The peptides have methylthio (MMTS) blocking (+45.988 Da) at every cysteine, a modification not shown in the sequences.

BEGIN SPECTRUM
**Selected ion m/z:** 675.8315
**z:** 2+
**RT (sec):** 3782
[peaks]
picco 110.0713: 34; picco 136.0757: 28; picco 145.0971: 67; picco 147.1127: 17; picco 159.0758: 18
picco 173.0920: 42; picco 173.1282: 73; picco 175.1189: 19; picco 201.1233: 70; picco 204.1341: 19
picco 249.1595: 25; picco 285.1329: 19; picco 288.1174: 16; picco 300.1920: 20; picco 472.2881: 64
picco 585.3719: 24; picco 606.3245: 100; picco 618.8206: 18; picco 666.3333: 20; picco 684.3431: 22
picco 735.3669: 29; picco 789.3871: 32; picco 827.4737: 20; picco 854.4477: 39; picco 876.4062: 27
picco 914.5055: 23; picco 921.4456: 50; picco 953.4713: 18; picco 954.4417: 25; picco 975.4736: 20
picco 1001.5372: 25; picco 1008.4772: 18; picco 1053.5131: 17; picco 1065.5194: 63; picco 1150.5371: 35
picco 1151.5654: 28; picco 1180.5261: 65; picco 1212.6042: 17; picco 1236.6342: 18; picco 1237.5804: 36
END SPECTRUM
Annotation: a2 at 173.1282 | y1 at 175.1189 | b2 at 201.1233 | y4 at 472.2881 | y5 at 585.3719 | y7 at 827.4737 | y8 at 914.5055 | y9 at 1001.5372 | y10 at 1150.5371
Suggested sequence: ISCSSNQLPTVR - confident, 99%
Theoretical neutral mass: 1349.6432 Da | Explained intensity: 27% | Backbone bonds with an ion: 7 of 11 | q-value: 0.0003 | Observed mass: 1349.648 Da
Further peaks fit a co-eluting peptide: TADGSWEPFASGK [z=2] - y1 at 147.1127 | b2 at 173.0920 | y2 at 204.1341 | b3 at 288.1174 | y6 at 606.3245 | y7 at 735.3669 | y8 at 921.4456 | y9 at 1008.4772 | y11 at 1180.5261

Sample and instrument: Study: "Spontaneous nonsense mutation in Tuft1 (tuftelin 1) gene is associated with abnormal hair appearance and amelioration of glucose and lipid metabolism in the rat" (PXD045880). Species sampled: Rattus norvegicus. Experimental condition: strain: BXH6 recombinant inbred; material: liver; genotype: wild type. Peptides were generated by digestion with trypsin. For these measurements the instrument was Orbitrap Exploris 480 and fragmentation was done by HCD.